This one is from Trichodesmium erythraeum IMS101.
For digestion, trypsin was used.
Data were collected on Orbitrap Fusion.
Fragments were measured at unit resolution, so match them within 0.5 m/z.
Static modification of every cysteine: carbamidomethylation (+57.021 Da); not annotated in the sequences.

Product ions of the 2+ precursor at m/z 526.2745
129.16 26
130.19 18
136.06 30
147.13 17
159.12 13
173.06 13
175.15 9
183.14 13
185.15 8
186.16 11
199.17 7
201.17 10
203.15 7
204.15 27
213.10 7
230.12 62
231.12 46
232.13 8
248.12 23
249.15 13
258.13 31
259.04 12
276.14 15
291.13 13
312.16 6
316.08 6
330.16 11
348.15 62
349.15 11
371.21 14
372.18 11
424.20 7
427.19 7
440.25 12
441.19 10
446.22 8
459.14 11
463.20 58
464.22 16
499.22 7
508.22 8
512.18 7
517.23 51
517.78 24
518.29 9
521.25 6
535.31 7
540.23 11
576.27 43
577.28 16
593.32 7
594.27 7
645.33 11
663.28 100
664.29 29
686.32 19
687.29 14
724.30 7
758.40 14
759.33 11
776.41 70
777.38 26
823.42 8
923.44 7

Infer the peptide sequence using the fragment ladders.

The precursor is at m/z 526.2745, its charge is 2+, and its neutral mass is 1050.534 Da.

From a start of water plus a proton (19.018), the y ions read from the C-terminal end:
y1 147.13: +128.11 = K/Q
y2 204.15: +57.02 = G
y3 291.13: +86.98 = S
y4 348.15: +57.02 = G
y5 463.20: +115.05 = D
y6 576.27: +113.07 = L/I
y7 663.28: +87.01 = S
y8 776.41: +113.13 = L/I
y9 923.44: +147.03 = F
From the final y ion to the full peptide (MH+): 128.10 = K/Q

QFLSLDGSGK, calculated mass 1050.535 Da, is the peptide that was matched. Note that the steps do not separate L from I or K from Q.

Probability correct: 99%
Peak annotations: {"y1-H2O+": 129.16, "y1+": 147.13, "y2-H2O+": 186.16, "y2+": 204.15, "a2+": 248.12, "b2-H2O+": 258.13, "b2+": 276.14, "y3+": 291.13, "y4-H2O+": 330.16, "y4+": 348.15, "b3-H2O+": 371.21, "y5-NH3+": 446.22, "b4-NH3+": 459.14, "y5+": 463.20, "y5+ iso1": 464.22, "precursor-H2O++": 517.23, "y6+": 576.27, "y6+ iso1": 577.28, "y7-H2O+": 645.33, "y7+": 663.28, "y7+ iso1": 664.29, "b6-H2O+": 686.32, "y8-H2O+": 758.40, "y8+": 776.41, "y8+ iso1": 777.38, "y9+": 923.44}